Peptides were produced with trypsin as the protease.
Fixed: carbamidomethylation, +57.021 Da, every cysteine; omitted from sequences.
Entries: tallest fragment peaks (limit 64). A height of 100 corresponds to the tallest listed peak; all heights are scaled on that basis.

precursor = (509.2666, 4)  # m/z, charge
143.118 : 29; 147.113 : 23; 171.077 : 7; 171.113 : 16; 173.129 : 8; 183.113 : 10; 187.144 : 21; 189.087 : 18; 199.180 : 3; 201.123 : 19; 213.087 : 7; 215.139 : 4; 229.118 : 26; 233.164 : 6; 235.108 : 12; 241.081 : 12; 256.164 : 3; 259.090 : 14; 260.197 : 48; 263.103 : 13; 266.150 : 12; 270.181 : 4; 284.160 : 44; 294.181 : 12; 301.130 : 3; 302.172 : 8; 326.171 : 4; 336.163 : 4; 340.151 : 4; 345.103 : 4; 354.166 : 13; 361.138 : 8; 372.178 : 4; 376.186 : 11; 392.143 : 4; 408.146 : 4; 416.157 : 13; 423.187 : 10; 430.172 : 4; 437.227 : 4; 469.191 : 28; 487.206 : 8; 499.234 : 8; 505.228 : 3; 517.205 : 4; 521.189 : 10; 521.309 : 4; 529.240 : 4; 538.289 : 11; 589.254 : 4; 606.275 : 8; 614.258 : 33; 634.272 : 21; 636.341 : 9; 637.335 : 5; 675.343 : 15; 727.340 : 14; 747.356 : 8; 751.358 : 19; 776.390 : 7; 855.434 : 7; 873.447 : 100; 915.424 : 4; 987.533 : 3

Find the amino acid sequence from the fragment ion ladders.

The precursor at m/z 509.2666, charge 4+, has a neutral mass of 2033.037 Da.

y series, C-terminal end first, starting from the mass of water plus a proton (19.018):
y1 147.113: +128.095 = K
y2 260.197: +113.084 = L/I
y4 538.289: +278.092 = possibly D + Y, or F + M, or M + M(+15.99)
y5 675.343: +137.054 = H
y6 776.390: +101.047 = T
y7 873.447: +97.057 = P
Going from the last y ion to the whole peptide (MH+): 1160.60 = a gap that this step does not resolve

From a start of one proton (1.007), the b ions read from the N-terminal end:
b2 259.090: +258.083 = a gap consistent with E + E
b3 372.178: +113.088 = L/I
b4 487.206: +115.028 = D
b5 634.272: +147.066 = F
b6 747.356: +113.084 = L/I

Across the two ladders, b 747.356 to the complement of y 873.447: 414.25 = a gap that this step does not resolve

From these steps alone: [gap 258.083]LDFL[gap 414.25]PTH[gap 278.092]LK. Any L could be I.

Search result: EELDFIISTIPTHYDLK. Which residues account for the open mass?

258.083 Da is EE, whose residues add up to 258.085.
414.25 Da is ISTI, whose residues add up to 414.248.
278.092 Da is YD, whose residues add up to 278.090.
Total: 2033.036 Da calculated, 2033.037 Da from the precursor.

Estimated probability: 0.99
Labelled peaks:
873.447,y7+
260.197,y2+
284.160,IST-H2O internal
614.258,PTHYD internal
469.191,b4-H2O+
147.113,y1+
634.272,b5+
675.343,y5+
259.090,b2+
727.340,PTHYDL internal
354.166,b3-H2O+
416.157,HYD internal
241.081,b2-H2O+
538.289,y4+
376.186,LDF internal
487.206,b4+
606.275,a5+
302.172,IST internal
747.356,b6+
855.434,y7-H2O+
776.390,y6+
517.205,THYD internal
437.227,y7++
529.240,HYDL internal
372.178,b3+
505.228,ELDF internal